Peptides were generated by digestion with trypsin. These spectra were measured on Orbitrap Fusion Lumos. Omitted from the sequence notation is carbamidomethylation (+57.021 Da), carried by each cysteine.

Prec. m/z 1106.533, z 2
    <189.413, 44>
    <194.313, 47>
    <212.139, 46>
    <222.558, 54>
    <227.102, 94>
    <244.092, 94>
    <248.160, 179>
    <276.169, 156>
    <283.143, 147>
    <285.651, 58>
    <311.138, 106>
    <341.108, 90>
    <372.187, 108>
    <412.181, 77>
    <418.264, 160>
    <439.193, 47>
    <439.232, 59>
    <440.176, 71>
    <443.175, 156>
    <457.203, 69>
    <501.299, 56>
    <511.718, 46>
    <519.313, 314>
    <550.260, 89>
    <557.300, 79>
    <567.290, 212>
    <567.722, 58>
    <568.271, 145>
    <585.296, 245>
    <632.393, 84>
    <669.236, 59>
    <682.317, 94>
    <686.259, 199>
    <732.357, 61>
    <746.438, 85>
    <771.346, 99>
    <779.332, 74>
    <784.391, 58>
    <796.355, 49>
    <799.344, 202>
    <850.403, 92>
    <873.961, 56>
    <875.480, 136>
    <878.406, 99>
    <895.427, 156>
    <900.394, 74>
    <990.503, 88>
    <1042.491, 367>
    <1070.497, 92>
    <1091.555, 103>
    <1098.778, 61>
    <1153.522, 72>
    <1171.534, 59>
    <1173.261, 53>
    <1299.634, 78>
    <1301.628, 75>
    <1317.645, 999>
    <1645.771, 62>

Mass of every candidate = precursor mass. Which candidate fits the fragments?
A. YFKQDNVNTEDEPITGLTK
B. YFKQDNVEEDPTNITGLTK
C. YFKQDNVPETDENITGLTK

Candidate C. Per candidate, the matched b and y ions number 12 for A, 14 for B and 16 for C.

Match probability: 99%
Assignments:
- y12, 1317.65
- y5, 519.31
- b4, 567.29
- int PETDEN, 686.26
- y2, 248.16
- y4, 418.26
- int FK, 276.17
- int PETD, 443.18
- b7, 895.43
- a2, 283.14
- y8, 875.48
- int KQD, 372.19
- b2, 311.14
- y10, 1091.56
- b7-NH3, 878.41
- int QD, 244.09
- int PE, 227.10
- b5, 682.32
- b4-NH3, 550.26
- y9, 990.50
- y7, 746.44
- y6, 632.39
- y12-H2O, 1299.63
- b6-NH3, 779.33
- int QDNV, 457.20
- y15, 1645.77
- b3, 439.23
- y5-H2O, 501.30
- b6, 796.36